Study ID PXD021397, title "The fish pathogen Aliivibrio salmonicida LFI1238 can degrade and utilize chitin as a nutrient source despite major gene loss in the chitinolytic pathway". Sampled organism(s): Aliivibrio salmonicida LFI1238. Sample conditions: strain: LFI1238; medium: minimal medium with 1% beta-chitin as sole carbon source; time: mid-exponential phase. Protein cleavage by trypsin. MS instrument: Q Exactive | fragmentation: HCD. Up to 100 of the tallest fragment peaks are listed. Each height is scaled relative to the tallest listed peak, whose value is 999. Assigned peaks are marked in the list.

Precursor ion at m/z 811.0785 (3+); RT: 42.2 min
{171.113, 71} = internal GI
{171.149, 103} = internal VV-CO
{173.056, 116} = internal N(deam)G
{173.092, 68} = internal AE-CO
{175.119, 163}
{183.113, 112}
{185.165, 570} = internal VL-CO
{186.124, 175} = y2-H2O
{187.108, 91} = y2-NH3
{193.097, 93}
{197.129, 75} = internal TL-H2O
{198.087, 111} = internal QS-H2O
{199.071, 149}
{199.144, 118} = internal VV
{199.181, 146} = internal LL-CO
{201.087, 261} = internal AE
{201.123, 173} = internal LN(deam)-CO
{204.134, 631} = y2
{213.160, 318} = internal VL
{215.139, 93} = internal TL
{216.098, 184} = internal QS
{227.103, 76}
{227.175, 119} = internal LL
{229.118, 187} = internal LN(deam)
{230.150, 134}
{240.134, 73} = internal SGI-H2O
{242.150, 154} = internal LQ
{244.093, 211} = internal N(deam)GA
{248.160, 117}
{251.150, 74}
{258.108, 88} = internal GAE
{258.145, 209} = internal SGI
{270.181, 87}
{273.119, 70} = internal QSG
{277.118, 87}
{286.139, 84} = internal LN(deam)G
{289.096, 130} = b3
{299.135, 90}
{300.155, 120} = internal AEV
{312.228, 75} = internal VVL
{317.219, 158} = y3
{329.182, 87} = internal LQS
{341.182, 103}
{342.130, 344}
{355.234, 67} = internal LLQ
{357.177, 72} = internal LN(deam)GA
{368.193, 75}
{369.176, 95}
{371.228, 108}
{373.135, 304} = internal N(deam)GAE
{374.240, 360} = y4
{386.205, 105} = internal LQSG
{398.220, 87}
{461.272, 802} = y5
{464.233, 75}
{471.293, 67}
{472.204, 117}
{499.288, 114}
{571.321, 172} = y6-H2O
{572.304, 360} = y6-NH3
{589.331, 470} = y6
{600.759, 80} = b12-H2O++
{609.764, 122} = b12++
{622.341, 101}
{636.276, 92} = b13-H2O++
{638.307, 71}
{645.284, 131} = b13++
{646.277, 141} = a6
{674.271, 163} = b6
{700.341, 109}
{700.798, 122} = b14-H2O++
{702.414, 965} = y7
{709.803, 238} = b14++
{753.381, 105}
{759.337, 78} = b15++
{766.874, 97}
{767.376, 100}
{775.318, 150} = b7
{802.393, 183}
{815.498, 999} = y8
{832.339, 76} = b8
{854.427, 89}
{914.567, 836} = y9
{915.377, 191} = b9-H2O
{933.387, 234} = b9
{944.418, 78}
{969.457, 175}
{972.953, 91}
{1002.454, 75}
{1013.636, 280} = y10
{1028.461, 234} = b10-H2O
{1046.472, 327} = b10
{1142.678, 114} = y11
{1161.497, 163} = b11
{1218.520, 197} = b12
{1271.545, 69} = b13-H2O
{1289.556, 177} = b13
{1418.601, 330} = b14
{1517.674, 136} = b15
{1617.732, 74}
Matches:
  AGC(cam)TFHTGTLN(deam)GAEVVLLQSGIGK, probability 99%
Molecular formula: C105H171N29O35S
Calculated monoisotopic mass: 2430.2213 Da
Precursor error: -3.1 ppm
Taxon: Aliivibrio salmonicida
Neutral mass: 2430.214 Da